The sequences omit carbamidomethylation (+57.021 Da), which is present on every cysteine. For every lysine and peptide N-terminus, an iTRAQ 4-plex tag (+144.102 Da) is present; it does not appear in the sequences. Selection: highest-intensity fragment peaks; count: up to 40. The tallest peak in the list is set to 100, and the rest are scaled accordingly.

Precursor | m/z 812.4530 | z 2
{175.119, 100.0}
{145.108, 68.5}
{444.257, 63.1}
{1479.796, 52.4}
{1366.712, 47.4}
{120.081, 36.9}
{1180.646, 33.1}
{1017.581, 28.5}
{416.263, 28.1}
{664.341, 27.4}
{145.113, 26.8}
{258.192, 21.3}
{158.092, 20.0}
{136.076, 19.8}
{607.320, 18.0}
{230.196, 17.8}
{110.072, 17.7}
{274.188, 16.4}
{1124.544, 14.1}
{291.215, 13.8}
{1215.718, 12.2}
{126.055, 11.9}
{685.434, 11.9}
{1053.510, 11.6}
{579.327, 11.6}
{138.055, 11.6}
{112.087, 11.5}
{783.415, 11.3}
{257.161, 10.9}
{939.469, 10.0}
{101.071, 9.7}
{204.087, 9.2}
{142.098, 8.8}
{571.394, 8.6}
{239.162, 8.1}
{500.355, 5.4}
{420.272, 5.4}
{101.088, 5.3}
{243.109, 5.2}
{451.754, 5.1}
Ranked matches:
  LGEYGFQNALIVR [90%]
  LGEYGFQNAILVR [5%]
Leucine and isoleucine cannot be told apart here.
Mods: only the fixed ones; Chemical formula: C72[13C]3H118N19[15N]O20; Monoisotopic mass: 1622.8902 Da; Share of listed intensity explained: 77%; Cleavages seen: 9 of 12
Annotation, assuming the first: {"101.071": "immonium Q", "112.087": "immonium R-NH3", "120.081": "immonium F", "136.076": "immonium Y", "145.108": "cleaved tag", "158.092": "y(1)-NH3", "175.119": "y(1)", "230.196": "a(1)", "243.109": "internal-QN", "257.161": "y(2)-NH3", "258.192": "b(1)", "274.188": "y(2)", "416.263": "a(3)", "444.257": "b(3)", "500.355": "y(4)", "571.394": "y(5)", "579.327": "a(4)", "607.320": "b(4)", "664.341": "b(5)", "685.434": "y(6)", "939.469": "b(7)", "1017.581": "y(9)", "1053.510": "b(8)", "1124.544": "b(9)", "1180.646": "y(10)", "1366.712": "y(12)"}

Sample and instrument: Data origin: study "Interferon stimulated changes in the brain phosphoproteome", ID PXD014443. Sample from Mus musculus. The sample: material: primary astrocytes; extract: singly phosphorylated peptides; fraction: 2. The proteins had been digested by trypsin. Instrument for these spectra: Q Exactive.